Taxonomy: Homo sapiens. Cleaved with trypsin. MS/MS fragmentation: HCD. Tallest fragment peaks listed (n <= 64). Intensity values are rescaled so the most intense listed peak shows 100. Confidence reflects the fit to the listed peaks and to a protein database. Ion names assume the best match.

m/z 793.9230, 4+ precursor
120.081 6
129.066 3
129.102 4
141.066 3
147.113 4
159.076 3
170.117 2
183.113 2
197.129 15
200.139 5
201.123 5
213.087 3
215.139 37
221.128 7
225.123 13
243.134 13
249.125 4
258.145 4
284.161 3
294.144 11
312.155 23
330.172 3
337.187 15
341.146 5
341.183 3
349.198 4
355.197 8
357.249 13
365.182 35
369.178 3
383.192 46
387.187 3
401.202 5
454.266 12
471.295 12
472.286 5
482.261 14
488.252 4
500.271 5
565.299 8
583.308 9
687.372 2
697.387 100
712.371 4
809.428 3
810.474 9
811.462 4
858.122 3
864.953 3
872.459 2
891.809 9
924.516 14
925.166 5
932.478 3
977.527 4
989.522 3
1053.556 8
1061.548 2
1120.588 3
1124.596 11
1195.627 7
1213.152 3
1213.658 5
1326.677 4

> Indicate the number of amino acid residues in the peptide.
The peptide is 28 residues long.

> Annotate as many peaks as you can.
mz,ion
147.113,y1 +K
357.249,y3 +PL
471.295,y4 +N
697.387,y6 +PE
349.198,y6++
810.474,y7 +I
924.516,y8 +N
1053.556,y9 +E
1124.596,y10 +A
1195.627,y11 +A
1326.677,y12 +M
1213.152,y21++
858.122,y22+++ +F
891.809,y23+++ +T
977.527,y26+++ +SAV
243.134,b2 +EL
401.202,b4 +SA
500.271,b5 +V
989.522,b17++
129.102,y1-H2O
454.266,y4-NH3
225.123,b2-H2O
312.155,b3-H2O
383.192,b4-H2O
482.261,b5-H2O
215.139,a2
141.066,internal SA-H2O
159.076,internal SA
183.113,internal LS-H2O
201.123,internal LS
213.087,internal PD
221.128,internal TF-CO
249.125,internal TF
258.145,internal SAV
341.146,internal PEN
120.081,imm. F
1213.658,y21++ isotope

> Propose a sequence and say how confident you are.
ELSAVTFPDIIRNYKVMAAENIPENPLK
Est. probability: 99%